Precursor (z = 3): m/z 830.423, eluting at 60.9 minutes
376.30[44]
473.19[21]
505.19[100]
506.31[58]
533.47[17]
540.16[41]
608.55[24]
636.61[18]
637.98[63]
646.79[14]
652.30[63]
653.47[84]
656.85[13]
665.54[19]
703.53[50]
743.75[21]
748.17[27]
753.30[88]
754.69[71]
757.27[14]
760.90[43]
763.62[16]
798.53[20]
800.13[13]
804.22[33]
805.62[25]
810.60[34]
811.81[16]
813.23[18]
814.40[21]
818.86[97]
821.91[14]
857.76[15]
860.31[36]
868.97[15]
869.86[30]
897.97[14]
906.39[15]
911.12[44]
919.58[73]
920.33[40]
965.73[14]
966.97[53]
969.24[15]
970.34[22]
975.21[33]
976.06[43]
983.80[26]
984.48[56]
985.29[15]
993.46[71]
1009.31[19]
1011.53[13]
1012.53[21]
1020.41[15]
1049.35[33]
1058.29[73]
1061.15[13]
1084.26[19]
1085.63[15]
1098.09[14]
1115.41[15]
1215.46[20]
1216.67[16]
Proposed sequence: TTTHVPPELGQIMDSETFEK(tmt) (confidence 0.99)
Elemental formula: C106[13C]4H174N25[15N]O37S
Protein: CAAX prenyl protease 1 homolog (ZMPSTE24, O75844)
Residues: 47-66
Stretches of unproven order: T1-V5, P6-E8, G10-I12
Peak labels: 376.30 (y1 +K(tmt)), 505.19 (y2 +E), 652.30 (y3 +F), 753.30 (y4 +T), 1215.46 (y8), 757.27 (y11^2+ +GQI), 814.40 (y12^2+ +L), 975.21 (y15^2+ +PPE), 540.16 (b5), 637.98 (b12^2+), 703.53 (b13^2+ +M), 760.90 (b14^2+ +D), 804.22 (b15^2+ +S), 868.97 (b16^2+ +E), 919.58 (b17^2+ +T), 993.46 (b18^2+ +F)

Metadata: Species of origin: Homo sapiens. Sample details: material: cells (streptavidin-enriched proximity-labeled proteins); genotype: doxycycline-inducible AT1R-APEX overexpression; extract: biotin-streptavidin enrichment; method: TMT multiplexed labeling, Orbitrap. Digest: trypsin. Fragmentation: CID. Expect fragment mass errors of up to 0.5 m/z.